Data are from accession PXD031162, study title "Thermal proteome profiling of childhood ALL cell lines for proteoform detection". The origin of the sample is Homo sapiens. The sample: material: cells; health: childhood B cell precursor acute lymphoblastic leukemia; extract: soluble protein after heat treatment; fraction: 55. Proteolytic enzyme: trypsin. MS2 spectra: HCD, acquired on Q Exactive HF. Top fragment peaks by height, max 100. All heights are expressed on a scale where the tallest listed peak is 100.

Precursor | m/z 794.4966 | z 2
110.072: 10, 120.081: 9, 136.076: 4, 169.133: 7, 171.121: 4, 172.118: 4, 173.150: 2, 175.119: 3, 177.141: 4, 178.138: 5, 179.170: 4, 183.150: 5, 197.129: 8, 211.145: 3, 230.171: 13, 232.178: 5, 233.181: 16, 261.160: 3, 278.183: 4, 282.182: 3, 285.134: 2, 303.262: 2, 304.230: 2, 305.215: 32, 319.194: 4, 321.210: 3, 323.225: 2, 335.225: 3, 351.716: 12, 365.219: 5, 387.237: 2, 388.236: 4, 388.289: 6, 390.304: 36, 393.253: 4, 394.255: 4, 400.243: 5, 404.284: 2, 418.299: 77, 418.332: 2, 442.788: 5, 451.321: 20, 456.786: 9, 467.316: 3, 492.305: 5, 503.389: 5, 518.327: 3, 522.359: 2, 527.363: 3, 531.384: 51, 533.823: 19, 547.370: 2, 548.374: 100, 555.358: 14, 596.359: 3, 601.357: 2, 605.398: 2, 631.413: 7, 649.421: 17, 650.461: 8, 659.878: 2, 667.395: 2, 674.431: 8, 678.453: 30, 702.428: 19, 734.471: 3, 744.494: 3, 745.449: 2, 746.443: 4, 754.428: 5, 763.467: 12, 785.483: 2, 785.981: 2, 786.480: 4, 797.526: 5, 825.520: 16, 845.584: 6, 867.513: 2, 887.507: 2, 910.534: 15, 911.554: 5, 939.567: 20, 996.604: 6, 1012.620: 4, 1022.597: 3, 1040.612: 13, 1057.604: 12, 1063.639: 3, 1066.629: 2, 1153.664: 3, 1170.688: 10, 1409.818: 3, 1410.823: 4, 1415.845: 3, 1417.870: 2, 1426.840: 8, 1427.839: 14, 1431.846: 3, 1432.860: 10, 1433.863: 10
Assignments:
- y1 +K(+304.21), 451.321
- y2 +P, 548.374
- y3 +T, 649.421
- y4 +N, 763.467
- y5 +F, 910.534
- y6 +F, 1057.604
- y7 +L, 1170.688
- b1 +(+304.21)-I, 418.299
- b2 +L, 531.384
- b3 +F, 678.453
- b4 +F, 825.520
- b5 +N, 939.567
- b6 +T, 1040.612
- y3-18, 631.413
- y4-18, 745.449
- y4-17, 746.443
- y7-17, 1153.664
- b6-18, 1022.597
- a1, 390.304
- a2, 503.389
- a3, 650.461
- a4, 797.526
- a6, 1012.620
- prec-18^2+, 785.483
- prec-17^2+, 785.981
- internal LF, 261.160
- Imm-F, 120.081
- intact tag, 305.215
- prec-17^2+ M+1, 786.480
Proposed peptide: (+304.21)-ILFFNTPK(+304.21) (0.99)
Monoisotopic mass: 1586.9681 Da; Error: +6.6 ppm; Intensity explained: 59%; Taxon: Homo sapiens; Residues whose order the peaks leave open: none